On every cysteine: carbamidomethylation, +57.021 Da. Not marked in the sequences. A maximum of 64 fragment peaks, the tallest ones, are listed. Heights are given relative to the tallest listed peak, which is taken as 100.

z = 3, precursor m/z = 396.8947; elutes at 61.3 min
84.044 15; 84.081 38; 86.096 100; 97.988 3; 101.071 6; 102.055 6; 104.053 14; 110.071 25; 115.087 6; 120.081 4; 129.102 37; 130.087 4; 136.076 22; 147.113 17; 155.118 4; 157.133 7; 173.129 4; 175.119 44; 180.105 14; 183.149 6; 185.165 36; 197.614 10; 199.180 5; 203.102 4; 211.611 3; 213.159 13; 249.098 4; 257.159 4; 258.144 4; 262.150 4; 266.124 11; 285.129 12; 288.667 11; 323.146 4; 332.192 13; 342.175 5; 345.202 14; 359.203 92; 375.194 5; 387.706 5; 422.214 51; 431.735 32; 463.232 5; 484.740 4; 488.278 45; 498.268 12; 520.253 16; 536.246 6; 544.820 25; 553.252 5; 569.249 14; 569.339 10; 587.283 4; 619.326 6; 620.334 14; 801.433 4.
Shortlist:
1) KKYEAPIPSR	99%
Calculated monoisotopic mass: 1187.6663 Da
Precursor mass error: -3.3 ppm
Matched intensity: 45%
Protein's organism: Caenorhabditis elegans
Observed mass: 1187.662 Da
Interpreted peaks:
mz,ion
86.096,imm(L/I)
359.203,y3
175.119,y1
84.081,imm(K-NH3)
129.102,b2 2+
136.076,imm(Y)
84.044,imm(E-H2O)
620.334,b5
180.105,y3 2+
569.339,y5
102.055,imm(E)
342.175,y3-NH3
262.150,y2

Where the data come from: Taxonomy: Caenorhabditis elegans. Protein cleavage by trypsin. MS instrument: Q Exactive HF | fragmentation: HCD.